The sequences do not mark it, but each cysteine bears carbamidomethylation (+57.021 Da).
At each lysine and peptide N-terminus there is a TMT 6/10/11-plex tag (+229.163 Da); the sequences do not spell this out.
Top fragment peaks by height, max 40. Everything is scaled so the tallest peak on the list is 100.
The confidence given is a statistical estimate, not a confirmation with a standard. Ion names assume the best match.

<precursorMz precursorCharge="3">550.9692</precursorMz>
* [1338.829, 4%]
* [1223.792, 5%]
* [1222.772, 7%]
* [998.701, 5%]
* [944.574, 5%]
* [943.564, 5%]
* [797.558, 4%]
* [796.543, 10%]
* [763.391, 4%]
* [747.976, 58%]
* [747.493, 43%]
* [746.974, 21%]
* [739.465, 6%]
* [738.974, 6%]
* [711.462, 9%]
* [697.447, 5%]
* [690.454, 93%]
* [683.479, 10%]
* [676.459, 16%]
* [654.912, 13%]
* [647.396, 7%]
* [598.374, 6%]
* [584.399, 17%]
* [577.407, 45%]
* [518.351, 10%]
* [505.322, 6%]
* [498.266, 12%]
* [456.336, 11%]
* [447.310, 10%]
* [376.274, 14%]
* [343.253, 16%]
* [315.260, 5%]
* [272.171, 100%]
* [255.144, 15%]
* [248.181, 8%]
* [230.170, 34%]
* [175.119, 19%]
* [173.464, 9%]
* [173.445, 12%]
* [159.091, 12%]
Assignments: 376.274 is y1 +K; 447.310 is y2 +A; 518.351 is y3 +A; 647.396 is y4 +E; 159.091 is imm W; 230.170 is cleaved tag
Leading candidate: AM[Oxidation]LGEWAEAAK, probability 90%
Modified residues: oxidation on M2
Elemental formula: C68[13C]8H121N15[15N]2O21S
Calculated monoisotopic mass: 1649.8853 Da
Share of listed intensity explained: 13%
Cleavages seen: 4 of 10
Residues the ladder does not order: A1-A7

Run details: Source species: Arabidopsis thaliana. Sample conditions: material: seedling. Digested with trypsin. Instrument = Q Exactive; fragmentation = HCD.